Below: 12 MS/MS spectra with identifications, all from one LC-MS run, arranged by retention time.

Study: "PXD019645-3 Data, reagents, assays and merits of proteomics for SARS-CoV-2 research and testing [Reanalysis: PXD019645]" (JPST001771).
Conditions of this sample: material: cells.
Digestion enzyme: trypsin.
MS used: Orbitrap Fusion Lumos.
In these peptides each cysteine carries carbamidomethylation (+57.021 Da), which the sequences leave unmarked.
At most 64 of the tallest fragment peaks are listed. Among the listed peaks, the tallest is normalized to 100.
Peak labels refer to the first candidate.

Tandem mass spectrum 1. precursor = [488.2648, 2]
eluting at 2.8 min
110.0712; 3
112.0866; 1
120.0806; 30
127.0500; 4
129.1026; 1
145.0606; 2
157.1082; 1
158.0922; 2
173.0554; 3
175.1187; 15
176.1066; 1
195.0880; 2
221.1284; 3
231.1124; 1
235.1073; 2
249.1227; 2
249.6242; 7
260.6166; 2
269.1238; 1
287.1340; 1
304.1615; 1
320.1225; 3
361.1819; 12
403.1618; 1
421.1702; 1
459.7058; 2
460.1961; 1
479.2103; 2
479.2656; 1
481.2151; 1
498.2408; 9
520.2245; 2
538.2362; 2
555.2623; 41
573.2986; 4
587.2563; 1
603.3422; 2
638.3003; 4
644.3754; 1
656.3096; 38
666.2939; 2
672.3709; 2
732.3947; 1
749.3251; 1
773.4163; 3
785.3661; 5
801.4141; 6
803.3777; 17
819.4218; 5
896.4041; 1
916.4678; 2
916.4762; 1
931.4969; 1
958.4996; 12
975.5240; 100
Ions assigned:
y(1) +R: 175.1187
y(2) +E: 304.1615
y(5) +TVV: 603.3422
y(6) +E: 732.3947
y(7) +S: 819.4218
b(5): 573.2986
b(6) +V: 672.3709
b(7) +E: 801.4141
y(1)-H2O: 157.1082
y(1)-NH3: 158.0922
y(2)-NH3: 287.1340
a(6): 644.3754
a(7): 773.4163
precursor-H2O++: 479.2656
precursor: 975.5240
imm(R-NH3): 112.0866
ID: RSETVVER (90%)

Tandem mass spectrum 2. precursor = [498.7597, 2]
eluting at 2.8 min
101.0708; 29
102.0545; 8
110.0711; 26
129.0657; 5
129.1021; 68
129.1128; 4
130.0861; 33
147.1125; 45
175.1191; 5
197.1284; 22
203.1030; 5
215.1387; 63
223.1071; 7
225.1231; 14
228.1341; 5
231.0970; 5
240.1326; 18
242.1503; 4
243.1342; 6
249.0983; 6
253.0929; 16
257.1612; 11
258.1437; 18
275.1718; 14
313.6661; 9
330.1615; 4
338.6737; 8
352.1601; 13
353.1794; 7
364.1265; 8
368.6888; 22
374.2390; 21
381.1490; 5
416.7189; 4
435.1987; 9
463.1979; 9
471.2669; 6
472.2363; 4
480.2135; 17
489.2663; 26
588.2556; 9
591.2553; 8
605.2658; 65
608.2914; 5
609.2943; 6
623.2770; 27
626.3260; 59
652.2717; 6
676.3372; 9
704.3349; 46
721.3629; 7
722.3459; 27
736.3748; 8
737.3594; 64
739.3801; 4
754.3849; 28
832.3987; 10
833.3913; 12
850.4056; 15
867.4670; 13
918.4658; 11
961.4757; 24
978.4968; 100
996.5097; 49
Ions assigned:
y(1) +K: 147.1125
y(2) +Q: 275.1718
y(3) +V: 374.2390
y(4) +D: 489.2663
y(5) +H: 626.3260
y(5)++: 313.6661
y(6) +Q: 754.3849
y(7) +L: 867.4670
b(2) +EL: 243.1342
b(5) +QHD: 623.2770
b(6) +V: 722.3459
b(7) +Q: 850.4056
y(1)-H2O: 129.1021
y(1)-NH3: 130.0861
y(2)-H2O: 257.1612
y(2)-NH3: 258.1437
y(4)-NH3: 472.2363
y(5)-NH3: 609.2943
y(6)-H2O: 736.3748
y(6)-NH3: 737.3594
y(6)-H2O++: 368.6888
b(2)-H2O: 225.1231
b(3)-H2O: 353.1794
b(5)-H2O: 605.2658
b(6)-H2O: 704.3349
b(7)-H2O: 832.3987
a(1): 102.0545
a(2): 215.1387
precursor: 996.5097
internal VQ: 228.1341
internal LQ: 242.1503
internal HD: 253.0929
internal HDV: 352.1601
internal QHD: 381.1490
imm(Q): 101.0708
imm(H): 110.0711
ID: ELQHDVQK (99%)

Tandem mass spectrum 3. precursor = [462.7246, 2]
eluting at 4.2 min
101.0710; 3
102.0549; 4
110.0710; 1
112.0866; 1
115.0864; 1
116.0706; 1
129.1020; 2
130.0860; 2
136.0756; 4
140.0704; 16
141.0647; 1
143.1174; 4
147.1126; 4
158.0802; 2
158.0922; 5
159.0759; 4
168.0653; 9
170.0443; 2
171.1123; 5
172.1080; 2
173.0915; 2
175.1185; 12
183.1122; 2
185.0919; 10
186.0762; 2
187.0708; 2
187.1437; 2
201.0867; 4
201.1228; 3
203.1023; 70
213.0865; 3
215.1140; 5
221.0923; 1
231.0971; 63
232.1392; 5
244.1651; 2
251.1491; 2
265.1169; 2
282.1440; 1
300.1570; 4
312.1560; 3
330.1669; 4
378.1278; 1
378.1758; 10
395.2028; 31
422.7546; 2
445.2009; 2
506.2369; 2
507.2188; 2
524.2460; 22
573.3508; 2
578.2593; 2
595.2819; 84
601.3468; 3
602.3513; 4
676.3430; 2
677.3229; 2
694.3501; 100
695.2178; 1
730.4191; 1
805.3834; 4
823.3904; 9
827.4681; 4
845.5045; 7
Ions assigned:
y(1) +R: 175.1185
y(2) +G: 232.1392
y(3) +Y: 395.2028
y(4) +E: 524.2460
y(5) +A: 595.2819
y(6) +V: 694.3501
y(7) +E: 823.3904
b(2) +TE: 231.0971
b(3) +V: 330.1669
y(1)-NH3: 158.0922
y(2)-NH3: 215.1140
y(3)-NH3: 378.1758
y(4)-H2O: 506.2369
y(4)-NH3: 507.2188
y(5)-NH3: 578.2593
y(6)-H2O: 676.3430
y(6)-NH3: 677.3229
y(7)-H2O: 805.3834
b(2)-H2O: 213.0865
b(3)-H2O: 312.1560
a(2): 203.1023
internal VA-CO: 143.1174
internal VA: 171.1123
internal AE-CO: 173.0915
internal AE: 201.0867
internal YG: 221.0923
internal EVA-H2O: 282.1440
internal EVA: 300.1570
imm(E): 102.0549
imm(R-NH3): 112.0866
imm(Y): 136.0756
ID: TEVAEYGR (99%)

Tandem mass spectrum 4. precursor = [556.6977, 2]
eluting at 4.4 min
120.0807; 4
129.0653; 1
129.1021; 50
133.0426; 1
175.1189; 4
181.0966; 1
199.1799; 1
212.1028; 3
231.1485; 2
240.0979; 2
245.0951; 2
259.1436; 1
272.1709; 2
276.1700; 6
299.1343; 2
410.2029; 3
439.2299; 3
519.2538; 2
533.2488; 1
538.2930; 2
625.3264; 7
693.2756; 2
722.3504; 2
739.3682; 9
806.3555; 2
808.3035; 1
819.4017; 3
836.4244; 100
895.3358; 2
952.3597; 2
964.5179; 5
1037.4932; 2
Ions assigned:
y(1) +R: 175.1189
y(4) +GWD: 533.2488
y(5) +C: 693.2756
y(6) +D: 808.3035
y(7) +S: 895.3358
y(8) +G: 952.3597
a(1): 133.0426
ID: CGSDCGWDR (90%)

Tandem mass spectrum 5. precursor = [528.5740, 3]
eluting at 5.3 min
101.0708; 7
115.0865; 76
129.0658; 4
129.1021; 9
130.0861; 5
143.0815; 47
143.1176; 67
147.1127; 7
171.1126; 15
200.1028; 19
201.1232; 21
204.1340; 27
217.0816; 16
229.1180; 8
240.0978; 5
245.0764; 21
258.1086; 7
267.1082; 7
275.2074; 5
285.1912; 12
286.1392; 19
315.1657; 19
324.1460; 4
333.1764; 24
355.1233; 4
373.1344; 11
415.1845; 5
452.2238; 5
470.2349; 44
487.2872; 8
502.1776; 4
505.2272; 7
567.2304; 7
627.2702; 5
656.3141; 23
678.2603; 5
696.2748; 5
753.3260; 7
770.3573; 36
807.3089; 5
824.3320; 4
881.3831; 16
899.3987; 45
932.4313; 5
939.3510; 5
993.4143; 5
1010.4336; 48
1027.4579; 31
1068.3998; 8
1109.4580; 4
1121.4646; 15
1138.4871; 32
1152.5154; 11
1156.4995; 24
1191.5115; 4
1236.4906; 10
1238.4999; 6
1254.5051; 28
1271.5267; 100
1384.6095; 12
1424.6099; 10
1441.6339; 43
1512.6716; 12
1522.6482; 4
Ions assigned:
y(1) +K: 147.1127
y(2) +G: 204.1340
y(3) +E: 333.1764
y(4) +H: 470.2349
y(5) +W: 656.3141
y(6) +N: 770.3573
y(7) +E: 899.3987
y(8) +Q: 1027.4579
y(9) +E: 1156.4995
y(10) +D: 1271.5267
y(11) +I: 1384.6095
y(12) +G: 1441.6339
y(13) +A: 1512.6716
b(2) +AA: 143.0815
b(3) +G: 200.1028
y(1)-H2O: 129.1021
y(1)-NH3: 130.0861
y(3)-H2O: 315.1657
y(4)-H2O: 452.2238
y(6)-NH3: 753.3260
y(7)-H2O: 881.3831
y(8)-NH3: 1010.4336
y(8)-H2O++: 505.2272
y(9)-H2O: 1138.4871
y(10)-NH3: 1254.5051
y(12)-NH3: 1424.6099
a(2): 115.0865
internal AG: 129.0658
internal GI-CO: 143.1176
internal GI: 171.1126
internal ID-CO: 201.1232
internal DE-CO: 217.0816
internal ID: 229.1180
internal EQ-H2O: 240.0978
internal DE: 245.0764
internal EQ: 258.1086
internal HE: 267.1082
internal GID: 286.1392
internal WH: 324.1460
internal DEQ-H2O: 355.1233
internal DEQ: 373.1344
internal GIDE: 415.1845
internal DEQE: 502.1776
internal ENWH: 567.2304
imm(Q): 101.0708
ID: AAGIDEQENWHEGK (99%)

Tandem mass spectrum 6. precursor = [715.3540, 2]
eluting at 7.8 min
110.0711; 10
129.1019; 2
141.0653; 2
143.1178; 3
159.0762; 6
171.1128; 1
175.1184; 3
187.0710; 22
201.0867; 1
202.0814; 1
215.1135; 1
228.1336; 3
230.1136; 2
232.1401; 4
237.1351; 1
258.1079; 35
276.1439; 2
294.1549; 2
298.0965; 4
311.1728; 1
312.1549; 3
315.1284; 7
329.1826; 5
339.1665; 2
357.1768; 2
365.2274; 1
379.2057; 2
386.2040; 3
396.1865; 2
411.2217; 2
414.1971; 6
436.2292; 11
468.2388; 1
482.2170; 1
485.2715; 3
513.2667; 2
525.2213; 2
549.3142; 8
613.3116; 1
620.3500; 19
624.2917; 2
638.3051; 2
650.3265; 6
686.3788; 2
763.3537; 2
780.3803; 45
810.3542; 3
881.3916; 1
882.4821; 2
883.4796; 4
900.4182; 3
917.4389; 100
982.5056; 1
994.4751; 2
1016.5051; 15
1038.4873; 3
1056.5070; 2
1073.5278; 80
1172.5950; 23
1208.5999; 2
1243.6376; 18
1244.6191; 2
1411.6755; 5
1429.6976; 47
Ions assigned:
y(1) +R: 175.1184
y(2) +G: 232.1401
y(3) +F: 379.2057
y(4) +G: 436.2292
y(5) +L: 549.3142
y(6) +A: 620.3500
y(7) +C: 780.3803
y(8) +H: 917.4389
y(9) +V: 1016.5051
y(10) +G: 1073.5278
y(11) +V: 1172.5950
y(12) +A: 1243.6376
b(2) +GE: 187.0710
b(3) +A: 258.1079
b(4) +V: 357.1768
b(5) +G: 414.1971
b(6) +V: 513.2667
b(7) +H: 650.3265
b(8) +C: 810.3542
b(9) +A: 881.3916
b(10) +L: 994.4751
y(2)-NH3: 215.1135
y(7)-NH3: 763.3537
y(8)-NH3: 900.4182
y(10)-NH3: 1056.5070
b(4)-H2O: 339.1665
b(5)-H2O: 396.1865
a(2): 159.0762
a(3): 230.1136
a(4): 329.1826
a(5): 386.2040
a(6): 485.2715
precursor: 1429.6976
internal AV-CO: 143.1178
internal AV: 171.1128
internal EA: 201.0867
internal AVG: 228.1336
internal VH: 237.1351
internal GVH: 294.1549
internal HC: 298.0965
internal HCAL: 482.2170
imm(H): 110.0711
ID: GEAVGVHCALGFGR (99%)

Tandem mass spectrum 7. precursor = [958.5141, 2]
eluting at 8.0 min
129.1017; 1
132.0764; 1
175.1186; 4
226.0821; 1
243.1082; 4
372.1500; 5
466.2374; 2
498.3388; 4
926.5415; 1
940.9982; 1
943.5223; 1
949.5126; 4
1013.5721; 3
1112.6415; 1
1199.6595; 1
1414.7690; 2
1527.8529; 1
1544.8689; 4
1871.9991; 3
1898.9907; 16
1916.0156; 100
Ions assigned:
y(1) +R: 175.1186
y(4) +PLL: 498.3388
y(14): 1544.8689
b(2) +NQ: 243.1082
b(3) +E: 372.1500
y(8)-NH3: 926.5415
y(9)-NH3: 1013.5721
y(10)-NH3: 1112.6415
y(13)-NH3: 1414.7690
y(14)-NH3: 1527.8529
b(2)-NH3: 226.0821
precursor-H2O++: 949.5126
precursor: 1916.0156
ID: NQELSQSVSSTTRPLLR (90%)

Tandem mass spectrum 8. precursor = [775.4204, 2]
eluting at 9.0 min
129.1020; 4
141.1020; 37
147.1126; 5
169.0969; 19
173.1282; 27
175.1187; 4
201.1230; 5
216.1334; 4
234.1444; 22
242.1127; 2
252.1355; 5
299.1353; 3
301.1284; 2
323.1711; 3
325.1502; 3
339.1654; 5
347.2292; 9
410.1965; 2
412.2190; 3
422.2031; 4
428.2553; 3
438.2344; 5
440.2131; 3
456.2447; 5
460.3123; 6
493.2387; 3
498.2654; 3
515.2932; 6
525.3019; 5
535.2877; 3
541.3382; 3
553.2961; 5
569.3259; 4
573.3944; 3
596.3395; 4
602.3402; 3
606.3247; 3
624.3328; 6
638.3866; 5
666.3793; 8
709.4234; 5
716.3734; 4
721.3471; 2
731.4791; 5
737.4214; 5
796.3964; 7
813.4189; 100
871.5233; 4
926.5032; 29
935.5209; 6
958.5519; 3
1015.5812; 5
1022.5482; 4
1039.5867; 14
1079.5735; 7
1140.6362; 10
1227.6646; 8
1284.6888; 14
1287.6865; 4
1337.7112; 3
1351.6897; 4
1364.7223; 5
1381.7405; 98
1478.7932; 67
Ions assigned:
y(1) +R: 175.1187
y(5): 515.2932
y(7) +NS: 716.3734
y(8) +P: 813.4189
y(9) +L: 926.5032
y(10) +L: 1039.5867
y(11) +T: 1140.6362
y(12) +S: 1227.6646
y(13) +G: 1284.6888
y(14) +P: 1381.7405
y(15) +P: 1478.7932
b(2) +AP: 169.0969
b(4) +PG: 323.1711
b(7) +STL: 624.3328
b(8) +L: 737.4214
y(5)-NH3: 498.2654
y(8)-NH3: 796.3964
y(14)-NH3: 1364.7223
b(6)-H2O: 493.2387
b(7)-H2O: 606.3247
a(2): 141.1020
a(7): 596.3395
a(8): 709.4234
internal PGS: 242.1127
internal PPG: 252.1355
internal PNS: 299.1353
internal PPGS: 339.1654
internal LPNS: 412.2190
internal PPGST: 440.2131
internal PGSTL: 456.2447
internal PPGSTL: 553.2961
internal PGSTLL: 569.3259
ID: APPGSTLLPNSPAATR (99%)

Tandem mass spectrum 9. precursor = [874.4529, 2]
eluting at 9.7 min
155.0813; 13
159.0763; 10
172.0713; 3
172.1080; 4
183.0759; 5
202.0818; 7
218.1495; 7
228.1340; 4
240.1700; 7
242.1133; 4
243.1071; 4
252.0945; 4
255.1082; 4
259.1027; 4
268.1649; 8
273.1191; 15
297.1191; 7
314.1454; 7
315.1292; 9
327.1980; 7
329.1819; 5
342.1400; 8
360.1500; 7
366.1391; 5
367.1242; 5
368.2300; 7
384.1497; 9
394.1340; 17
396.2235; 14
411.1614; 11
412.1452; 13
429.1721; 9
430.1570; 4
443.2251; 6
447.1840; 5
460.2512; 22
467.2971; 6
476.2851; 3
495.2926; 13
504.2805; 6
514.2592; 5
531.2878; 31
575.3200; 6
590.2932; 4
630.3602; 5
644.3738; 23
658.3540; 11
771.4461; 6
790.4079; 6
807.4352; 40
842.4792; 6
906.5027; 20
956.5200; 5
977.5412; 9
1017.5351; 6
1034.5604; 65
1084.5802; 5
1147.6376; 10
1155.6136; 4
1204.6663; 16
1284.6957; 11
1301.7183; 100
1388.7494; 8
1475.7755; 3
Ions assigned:
y(2) +AK: 218.1495
y(4) +NQ: 460.2512
y(5) +A: 531.2878
y(6) +L: 644.3738
y(7) +Y: 807.4352
y(8) +V: 906.5027
y(9) +A: 977.5412
y(10) +G: 1034.5604
y(11) +I: 1147.6376
y(12) +G: 1204.6663
y(13) +P: 1301.7183
y(14) +S: 1388.7494
y(15) +S: 1475.7755
b(2) +TG: 159.0763
b(3) +N: 273.1191
b(4) +S: 360.1500
b(5) +S: 447.1840
y(3)-NH3: 329.1819
y(4)-NH3: 443.2251
y(5)-NH3: 514.2592
y(7)-NH3: 790.4079
y(10)-NH3: 1017.5351
y(13)-NH3: 1284.6957
b(3)-H2O: 255.1082
b(4)-H2O: 342.1400
b(5)-H2O: 429.1721
b(5)-NH3: 430.1570
internal PG: 155.0813
internal GN: 172.0713
internal NS: 202.0818
internal GIG: 228.1340
internal SPG: 242.1133
internal NQ: 243.1071
internal GNS: 259.1027
internal PGI: 268.1649
internal ANQ: 314.1454
internal PGIGA: 396.2235
internal PGIGAV: 495.2926
ID: TGNSSPGIGAVYLANQAK (99%)

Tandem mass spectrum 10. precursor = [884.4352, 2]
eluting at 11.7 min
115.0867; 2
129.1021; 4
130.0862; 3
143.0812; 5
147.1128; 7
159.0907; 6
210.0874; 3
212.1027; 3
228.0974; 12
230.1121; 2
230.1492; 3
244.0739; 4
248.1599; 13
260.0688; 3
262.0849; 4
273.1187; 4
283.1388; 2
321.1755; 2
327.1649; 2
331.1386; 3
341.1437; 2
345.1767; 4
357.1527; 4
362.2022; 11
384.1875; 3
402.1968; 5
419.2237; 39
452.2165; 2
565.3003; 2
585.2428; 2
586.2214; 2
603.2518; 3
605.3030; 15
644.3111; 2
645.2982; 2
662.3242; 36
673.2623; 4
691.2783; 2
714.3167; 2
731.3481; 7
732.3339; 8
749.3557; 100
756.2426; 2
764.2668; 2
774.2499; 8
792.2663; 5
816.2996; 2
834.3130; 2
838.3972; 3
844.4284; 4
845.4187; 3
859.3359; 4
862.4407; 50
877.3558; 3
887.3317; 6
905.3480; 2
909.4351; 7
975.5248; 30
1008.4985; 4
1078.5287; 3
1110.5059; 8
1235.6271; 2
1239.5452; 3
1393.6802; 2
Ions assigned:
y(1) +K: 147.1128
y(3) +SS: 321.1755
y(4) +M: 452.2165
y(5) +L: 565.3003
y(8) +SGE: 838.3972
y(9) +A: 909.4351
y(10) +V: 1008.4985
y(12) +NL: 1235.6271
y(14) +SA: 1393.6802
b(2) +CT: 262.0849
y(1)-H2O: 129.1021
y(1)-NH3: 130.0862
b(2)-H2O: 244.0739
ID: CTLSANLVASGELMSSK (90%)

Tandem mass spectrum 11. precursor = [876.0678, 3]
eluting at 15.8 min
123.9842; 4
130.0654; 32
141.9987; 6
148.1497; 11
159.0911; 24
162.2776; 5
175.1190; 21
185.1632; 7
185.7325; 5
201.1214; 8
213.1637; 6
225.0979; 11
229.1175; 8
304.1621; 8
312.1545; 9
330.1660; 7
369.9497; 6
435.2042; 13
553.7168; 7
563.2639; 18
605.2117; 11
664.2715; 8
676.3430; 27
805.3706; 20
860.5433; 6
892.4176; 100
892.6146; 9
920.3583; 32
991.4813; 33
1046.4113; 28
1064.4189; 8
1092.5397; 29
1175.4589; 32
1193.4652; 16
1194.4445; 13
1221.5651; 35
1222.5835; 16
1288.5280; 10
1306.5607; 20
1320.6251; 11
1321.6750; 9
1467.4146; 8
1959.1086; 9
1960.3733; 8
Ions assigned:
y(1) +R: 175.1190
y(2) +E: 304.1621
y(3) +M: 435.2042
y(4) +Q: 563.2639
y(5) +L: 676.3430
y(7) +SE: 892.4176
y(8) +V: 991.4813
y(9) +T: 1092.5397
y(10) +E: 1221.5651
y(11) +V: 1320.6251
b(2) +SH: 225.0979
b(5) +CGY: 605.2117
b(8) +SLD: 920.3583
b(9)++ +W: 553.7168
b(10) +S: 1193.4652
b(11) +L: 1306.5607
y(5)-NH3++: 330.1660
b(10)-H2O: 1175.4589
b(11)-H2O: 1288.5280
internal SL: 201.1214
internal LD: 229.1175
imm(W): 159.0911
ID: SHCGYSLDWSLVETVSELQMER (99%)

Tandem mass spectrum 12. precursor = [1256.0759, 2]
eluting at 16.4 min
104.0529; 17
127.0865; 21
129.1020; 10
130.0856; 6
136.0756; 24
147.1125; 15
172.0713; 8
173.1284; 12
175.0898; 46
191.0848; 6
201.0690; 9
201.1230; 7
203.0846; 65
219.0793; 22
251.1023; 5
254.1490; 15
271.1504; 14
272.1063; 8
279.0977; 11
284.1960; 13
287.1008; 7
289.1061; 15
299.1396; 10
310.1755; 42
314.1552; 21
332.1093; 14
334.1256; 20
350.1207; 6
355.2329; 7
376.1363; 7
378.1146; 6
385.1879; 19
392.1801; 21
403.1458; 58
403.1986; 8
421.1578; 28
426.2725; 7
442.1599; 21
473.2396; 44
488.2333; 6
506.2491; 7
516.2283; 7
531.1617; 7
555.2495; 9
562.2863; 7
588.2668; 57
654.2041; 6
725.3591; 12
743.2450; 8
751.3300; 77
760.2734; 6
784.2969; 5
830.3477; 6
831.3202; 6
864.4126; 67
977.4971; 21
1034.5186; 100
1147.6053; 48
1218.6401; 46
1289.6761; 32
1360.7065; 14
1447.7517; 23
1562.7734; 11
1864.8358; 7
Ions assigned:
y(1) +K: 147.1125
y(2) +Y: 310.1755
y(3) +Y: 473.2396
y(4) +D: 588.2668
y(5) +Y: 751.3300
y(6) +L: 864.4126
y(7) +L: 977.4971
y(8) +G: 1034.5186
y(9) +L: 1147.6053
y(10) +A: 1218.6401
y(11) +A: 1289.6761
y(12) +A: 1360.7065
y(13) +S: 1447.7517
y(14) +D: 1562.7734
b(2) +AM: 203.0846
b(3) +M: 334.1256
b(4) +S: 421.1578
y(1)-H2O: 129.1020
y(1)-NH3: 130.0856
b(4)-H2O: 403.1458
b(5)-H2O: 516.2283
a(2): 175.0898
internal NG: 172.0713
internal SI-CO: 173.1284
internal MS-CO: 191.0848
internal MS-H2O: 201.0690
internal SI: 201.1230
internal MS: 219.0793
internal YD-CO: 251.1023
internal YD: 279.0977
internal LGL: 284.1960
internal NGD: 287.1008
internal EDS: 332.1093
internal MMS: 350.1207
internal ALGL: 355.2329
internal LYD: 392.1801
internal YDY: 442.1599
imm(M): 104.0529
imm(Y): 136.0756
ID: AMMSINGDEDSAAALGLLYDYYK (99%)